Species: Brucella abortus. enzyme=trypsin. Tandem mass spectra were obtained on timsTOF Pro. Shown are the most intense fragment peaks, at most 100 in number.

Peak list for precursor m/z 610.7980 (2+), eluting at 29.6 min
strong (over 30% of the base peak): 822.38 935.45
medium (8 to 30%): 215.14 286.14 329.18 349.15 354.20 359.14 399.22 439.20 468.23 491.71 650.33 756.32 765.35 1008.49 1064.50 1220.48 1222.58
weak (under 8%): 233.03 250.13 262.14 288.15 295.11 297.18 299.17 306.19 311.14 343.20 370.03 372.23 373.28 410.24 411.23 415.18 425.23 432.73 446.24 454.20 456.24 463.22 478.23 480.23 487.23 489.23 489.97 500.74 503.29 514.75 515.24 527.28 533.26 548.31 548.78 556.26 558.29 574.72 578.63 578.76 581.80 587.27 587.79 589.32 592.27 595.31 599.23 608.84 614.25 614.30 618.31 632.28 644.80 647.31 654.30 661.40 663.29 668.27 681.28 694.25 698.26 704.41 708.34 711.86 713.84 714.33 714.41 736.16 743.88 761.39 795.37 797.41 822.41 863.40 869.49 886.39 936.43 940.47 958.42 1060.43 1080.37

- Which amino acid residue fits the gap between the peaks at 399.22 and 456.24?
  The separation is 57.02, consistent with glycine (G) at residue mass 57.02.

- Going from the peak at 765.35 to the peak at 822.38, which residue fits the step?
  The spacing of 57.03 matches glycine (G), whose residue mass is 57.02.

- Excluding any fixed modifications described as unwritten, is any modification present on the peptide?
  Yes, the following: deamidation on N6.

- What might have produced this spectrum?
  1. GVEIGN[+0.9840]GFEAAR (confidence 99%)

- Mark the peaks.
  y8 (822.38), y9 (935.45), y10 (1064.50), y6 (650.33), y7 (765.35), b3 (286.14), b4 (399.22), y9++ (468.23), b5 (456.24), internal-EIGN[+0.9840] (415.18), y4 (446.24), b10-NH3 (958.42), b9-H2O (886.39)